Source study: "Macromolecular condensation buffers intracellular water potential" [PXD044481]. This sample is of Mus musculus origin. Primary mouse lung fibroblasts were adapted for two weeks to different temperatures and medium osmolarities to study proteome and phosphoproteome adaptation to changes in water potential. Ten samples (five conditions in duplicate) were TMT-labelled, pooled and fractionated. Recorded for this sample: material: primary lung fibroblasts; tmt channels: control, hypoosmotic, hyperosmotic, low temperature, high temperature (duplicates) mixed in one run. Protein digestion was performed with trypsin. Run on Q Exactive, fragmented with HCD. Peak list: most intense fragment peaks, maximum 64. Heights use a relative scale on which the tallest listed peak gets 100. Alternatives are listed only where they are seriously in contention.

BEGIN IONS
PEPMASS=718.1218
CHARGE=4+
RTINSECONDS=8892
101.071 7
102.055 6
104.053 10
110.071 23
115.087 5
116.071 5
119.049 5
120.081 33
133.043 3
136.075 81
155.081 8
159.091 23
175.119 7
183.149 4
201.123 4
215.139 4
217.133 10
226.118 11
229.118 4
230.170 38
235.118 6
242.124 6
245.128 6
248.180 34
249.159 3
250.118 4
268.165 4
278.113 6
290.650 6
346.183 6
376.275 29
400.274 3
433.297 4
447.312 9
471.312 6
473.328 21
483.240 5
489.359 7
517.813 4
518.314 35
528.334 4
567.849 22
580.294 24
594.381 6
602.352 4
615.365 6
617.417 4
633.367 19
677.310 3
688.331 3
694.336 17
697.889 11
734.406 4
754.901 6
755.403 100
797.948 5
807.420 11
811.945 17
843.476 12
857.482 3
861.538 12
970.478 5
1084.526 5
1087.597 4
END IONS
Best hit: [TMT6plex]-K[TMT6plex]VFSDVMEDLYNYINPHNGR
Confidence: 99%
Theoretical neutral mass: 2868.4634 Da; Precursor error: -1.9 ppm; Explained intensity: 64%; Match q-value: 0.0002; Order not shown by the fragments: K1-D5, N18-G19
Peaks accounted for: {"b9^2+": 755.403, "Imm-Y": 136.075, "tag ion": 230.170, "b5^2+": 518.314, "Imm-F": 120.081, "y5": 580.294, "Imm-H": 110.071, "b6^2+": 567.849, "b7^2+": 633.367, "y6": 694.336, "b10^2+": 811.945, "y7": 807.420, "b8^2+": 697.889, "Imm-M": 104.053, "y1": 175.119, "y3": 346.183, "int. YN": 278.113, "Imm-E": 102.055, "y5^2+": 290.650, "int. PH": 235.118, "y4^2+": 242.124, "y8": 970.478, "y4": 483.240, "y9": 1084.526, "int. YN-28": 250.118, "int. DL": 229.118, "int. DL-28": 201.123, "y6-17": 677.310}